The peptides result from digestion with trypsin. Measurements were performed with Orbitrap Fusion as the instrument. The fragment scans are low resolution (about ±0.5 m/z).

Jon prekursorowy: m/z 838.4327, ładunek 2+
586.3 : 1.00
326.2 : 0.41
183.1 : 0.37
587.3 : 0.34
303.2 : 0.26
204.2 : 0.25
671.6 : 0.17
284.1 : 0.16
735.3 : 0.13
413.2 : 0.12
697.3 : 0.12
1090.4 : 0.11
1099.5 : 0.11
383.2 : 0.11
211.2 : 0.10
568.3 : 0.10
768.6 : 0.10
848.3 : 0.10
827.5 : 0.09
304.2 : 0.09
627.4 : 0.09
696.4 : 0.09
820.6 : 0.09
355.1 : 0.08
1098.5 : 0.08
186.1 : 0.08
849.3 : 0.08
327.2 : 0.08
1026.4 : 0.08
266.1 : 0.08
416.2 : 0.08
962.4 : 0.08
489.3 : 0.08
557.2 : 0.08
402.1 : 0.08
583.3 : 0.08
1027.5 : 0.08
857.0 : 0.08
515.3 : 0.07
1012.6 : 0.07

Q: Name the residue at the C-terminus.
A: Lysine (K)

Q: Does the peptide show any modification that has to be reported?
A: Yes, specifically oxidation on M8.

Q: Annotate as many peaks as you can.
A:
y2 204.2
y3 303.2
y4 402.1
y5 489.3
y6 586.3
y8 827.5
b2 211.2
b3 326.2
b4 413.2
b9 962.4
b10 1090.4
y2-18 186.1
y6-18 568.3
y7-18 696.4
y7-17 697.3
b6-18 583.3
a2 183.1
y6 M+1 587.3

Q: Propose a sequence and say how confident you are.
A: PLDSTSTM[+15.9949]LQPSVVGK [99%]

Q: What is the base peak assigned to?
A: The annotation at m/z 586.3 is y6, which stands for the last 6 residues (PSVVGK), charge 1+.